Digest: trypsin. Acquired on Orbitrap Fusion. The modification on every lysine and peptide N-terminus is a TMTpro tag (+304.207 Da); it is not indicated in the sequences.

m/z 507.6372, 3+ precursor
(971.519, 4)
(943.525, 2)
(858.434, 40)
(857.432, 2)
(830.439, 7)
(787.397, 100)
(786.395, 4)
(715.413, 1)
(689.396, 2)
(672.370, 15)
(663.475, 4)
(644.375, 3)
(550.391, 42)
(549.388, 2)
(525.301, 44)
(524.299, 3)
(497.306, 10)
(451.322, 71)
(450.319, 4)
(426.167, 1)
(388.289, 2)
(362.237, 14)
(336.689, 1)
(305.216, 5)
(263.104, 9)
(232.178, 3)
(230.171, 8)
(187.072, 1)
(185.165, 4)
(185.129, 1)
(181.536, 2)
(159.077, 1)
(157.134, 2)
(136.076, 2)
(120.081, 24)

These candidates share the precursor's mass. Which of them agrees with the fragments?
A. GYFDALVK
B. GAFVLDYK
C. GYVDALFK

Best fit: A

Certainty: 0.99
Assignments: y1 at 451.322, y2 at 550.391, y3 at 663.475, b1 at 362.237, b2 at 525.301, b3 at 672.370, b4 at 787.397, b5 at 858.434, b6 at 971.519, a2 at 497.306, a3 at 644.375, a5 at 830.439, a6 at 943.525, int(AL-CO) at 157.134, int(DA-CO) at 159.077, int(AL) at 185.129, int(DA) at 187.072, int(FD) at 263.104, int(YFD) at 426.167, imm F at 120.081, imm Y at 136.076, whole tag at 305.216